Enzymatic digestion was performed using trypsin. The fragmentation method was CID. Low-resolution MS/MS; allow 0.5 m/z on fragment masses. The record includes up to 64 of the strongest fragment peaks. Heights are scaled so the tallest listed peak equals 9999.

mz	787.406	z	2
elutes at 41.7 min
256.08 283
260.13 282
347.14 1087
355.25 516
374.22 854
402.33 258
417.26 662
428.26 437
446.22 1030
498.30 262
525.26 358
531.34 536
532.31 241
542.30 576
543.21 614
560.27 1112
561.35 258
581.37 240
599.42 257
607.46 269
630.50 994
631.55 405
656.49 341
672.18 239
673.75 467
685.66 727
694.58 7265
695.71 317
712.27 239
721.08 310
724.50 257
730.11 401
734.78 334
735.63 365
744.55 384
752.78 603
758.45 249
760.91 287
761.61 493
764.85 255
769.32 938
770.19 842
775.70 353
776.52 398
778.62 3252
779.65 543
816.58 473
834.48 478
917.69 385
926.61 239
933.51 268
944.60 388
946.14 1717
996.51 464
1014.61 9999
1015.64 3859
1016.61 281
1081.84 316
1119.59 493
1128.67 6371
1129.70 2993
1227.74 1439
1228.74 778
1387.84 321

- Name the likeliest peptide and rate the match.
  1. SVC[Carbamidomethyl]VNPTWVELAAK | 99%

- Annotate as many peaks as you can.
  [(347.14, "b3"), (402.33, "y4"), (428.26, "b4-H2O"), (446.22, "b4"), (531.34, "y5"), (542.30, "b5-H2O"), (543.21, "b5-NH3"), (560.27, "b5"), (561.35, "b5 iso1"), (630.50, "y6"), (631.55, "y6 iso1"), (694.58, "y12 2+"), (758.45, "b7"), (778.62, "parent-H2O 2+"), (816.58, "y7"), (917.69, "y8"), (944.60, "b8"), (996.51, "y9-H2O"), (1014.61, "y9"), (1015.64, "y9 iso1"), (1128.67, "y10"), (1129.70, "y10 iso1"), (1227.74, "y11"), (1228.74, "y11 iso1"), (1387.84, "y12")]

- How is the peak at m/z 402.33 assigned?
  The peak at m/z 402.33 is the ion y4, which here means the last 4 residues (LAAK), charge 1+.

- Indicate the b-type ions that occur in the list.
  b3, b4, b5, b7 and b8.

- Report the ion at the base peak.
  The peak at m/z 1014.61 is y9: the last 9 residues (PTWVELAAK), charge 1+.

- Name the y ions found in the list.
  y4, y5, y6, y7, y8, y9, y10, y11 and y12.